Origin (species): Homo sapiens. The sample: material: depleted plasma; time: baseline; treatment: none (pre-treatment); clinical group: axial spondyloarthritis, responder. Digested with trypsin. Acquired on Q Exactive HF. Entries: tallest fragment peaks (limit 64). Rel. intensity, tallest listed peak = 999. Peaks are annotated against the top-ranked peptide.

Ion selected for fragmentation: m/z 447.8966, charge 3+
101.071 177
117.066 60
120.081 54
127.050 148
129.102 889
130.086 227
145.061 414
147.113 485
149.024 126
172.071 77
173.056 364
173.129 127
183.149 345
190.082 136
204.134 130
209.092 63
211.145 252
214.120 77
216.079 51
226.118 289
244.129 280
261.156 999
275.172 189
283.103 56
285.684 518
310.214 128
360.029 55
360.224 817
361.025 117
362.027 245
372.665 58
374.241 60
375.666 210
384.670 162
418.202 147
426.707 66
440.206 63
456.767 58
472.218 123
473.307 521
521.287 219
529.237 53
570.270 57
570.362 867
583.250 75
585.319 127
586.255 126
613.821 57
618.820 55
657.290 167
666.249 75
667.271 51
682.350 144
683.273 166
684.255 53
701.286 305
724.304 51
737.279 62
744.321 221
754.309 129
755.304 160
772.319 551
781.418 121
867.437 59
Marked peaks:
- y2, 261.16
- y1-H2O, 129.10
- y5, 570.36
- y3, 360.22
- b7, 772.32
- y4, 473.31
- y5^2, 285.68
- y1, 147.11
- a2, 145.06
- b2, 173.06
- int. PI-CO, 183.15
- b6, 701.29
- y2-NH3, 244.13
- int. PI, 211.15
- y1-NH3, 130.09
- y9^2, 521.29
- imm. Q, 101.07
- b6-H2O, 683.27
- b7-H2O, 754.31
- int. PIV, 310.21
- y10^2, 585.32
- b5, 586.26
- int. ERDA, 472.22
- int. VN, 214.12
- y8^2, 456.77
- y11^2, 613.82
- b3-H2O, 283.10
- int. QERD, 529.24
- b6-NH3, 684.26
Possible peptides:
1) DGQERDAPIVNK | 0.99
Mods: none; Elemental formula: C55H92N18O21; Calculated monoisotopic mass: 1340.6684 Da; Bond coverage: 11 of 11; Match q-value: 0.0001; Protein match: Fibronectin (FN1, P02751); Residues: 1158-1169; Protein's organism: Homo sapiens; Order not fixed by the main ion series: none